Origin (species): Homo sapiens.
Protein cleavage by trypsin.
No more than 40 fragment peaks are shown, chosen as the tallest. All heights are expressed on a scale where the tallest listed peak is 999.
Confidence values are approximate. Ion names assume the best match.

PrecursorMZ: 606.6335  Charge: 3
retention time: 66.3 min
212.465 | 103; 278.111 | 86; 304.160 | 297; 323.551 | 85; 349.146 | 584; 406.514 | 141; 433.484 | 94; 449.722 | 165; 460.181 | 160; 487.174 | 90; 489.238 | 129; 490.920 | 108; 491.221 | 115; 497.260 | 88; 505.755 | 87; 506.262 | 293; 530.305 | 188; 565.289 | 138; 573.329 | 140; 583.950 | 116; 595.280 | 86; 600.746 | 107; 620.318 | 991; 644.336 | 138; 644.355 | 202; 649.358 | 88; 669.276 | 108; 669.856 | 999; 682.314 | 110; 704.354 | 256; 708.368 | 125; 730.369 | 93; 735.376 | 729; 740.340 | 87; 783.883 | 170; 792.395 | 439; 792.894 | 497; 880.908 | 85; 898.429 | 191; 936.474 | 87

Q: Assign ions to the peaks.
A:
304.160  y2 +ER
704.354  y6
898.429  y7 +H[Carbamidomethyl]
449.722  y7^2
506.262  y8^2 +I
620.318  y10^2 +DI
669.856  y11^2 +V
735.376  y12^2 +M
792.395  y13^2 +N
349.146  b3 +AYN
497.260  y8-H2O^2
783.883  y13-NH3^2
278.111  int YN
460.181  int NMVD
792.894  y13^2 13C

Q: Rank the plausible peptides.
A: AYNMVDIIH[Carbamidomethyl]SVVDER [90%]

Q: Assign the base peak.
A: The ion y11^2 gives the peak at m/z 669.856; it corresponds to the last 11 residues (VDIIHSVVDER), charge 2+.